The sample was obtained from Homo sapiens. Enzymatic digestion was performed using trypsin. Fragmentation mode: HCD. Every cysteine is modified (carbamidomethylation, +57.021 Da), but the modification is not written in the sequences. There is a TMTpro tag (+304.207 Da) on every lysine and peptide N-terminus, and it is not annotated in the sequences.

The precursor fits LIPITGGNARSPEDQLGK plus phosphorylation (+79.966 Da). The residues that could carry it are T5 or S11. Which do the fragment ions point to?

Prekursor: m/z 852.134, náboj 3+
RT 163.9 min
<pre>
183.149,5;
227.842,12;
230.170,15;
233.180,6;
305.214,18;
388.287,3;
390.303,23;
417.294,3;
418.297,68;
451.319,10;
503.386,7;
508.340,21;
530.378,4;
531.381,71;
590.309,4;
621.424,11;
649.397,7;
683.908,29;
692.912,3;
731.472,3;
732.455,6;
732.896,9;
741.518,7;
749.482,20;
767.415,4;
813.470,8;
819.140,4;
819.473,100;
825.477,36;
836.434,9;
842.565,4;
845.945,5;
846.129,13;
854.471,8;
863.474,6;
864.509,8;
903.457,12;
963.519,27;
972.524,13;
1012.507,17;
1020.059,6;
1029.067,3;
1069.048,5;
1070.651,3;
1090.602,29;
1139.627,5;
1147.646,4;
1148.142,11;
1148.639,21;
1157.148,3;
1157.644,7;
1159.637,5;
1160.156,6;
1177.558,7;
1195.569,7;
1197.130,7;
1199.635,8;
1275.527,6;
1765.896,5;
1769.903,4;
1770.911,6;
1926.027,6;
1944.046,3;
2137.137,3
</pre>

b_10++ at 649.397, b_5+ at 842.565 and b_8+ at 1070.651: consistent with S11, not with T5. Modification site S11, peptide LIPITGGNARS(+79.97)PEDQLGK.

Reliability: 0.99
Identified fragments:
451.32: y_1+
508.34: y_2+
621.42: y_3+
749.48: y_4+
864.51: y_5+
1090.60: y_7+
1012.51: y_16++
1069.05: y_17++
418.30: b_1+
531.38: b_2+
741.52: b_4+
842.57: b_5+
1070.65: b_8+
649.40: b_10++
732.90: b_11++
845.95: b_13++
903.46: b_14++
731.47: y_4-H2O+
732.46: y_4-NH3+
1926.03: y_16-H3PO4+
963.52: y_16-H3PO4++
1020.06: y_17-H3PO4++
683.91: b_11-H3PO4++
854.47: b_14-H3PO4++
390.30: a_1+
503.39: a_2+
819.47: precursor-H3PO4+++
846.13: precursor-H2O+++
305.21: whole tag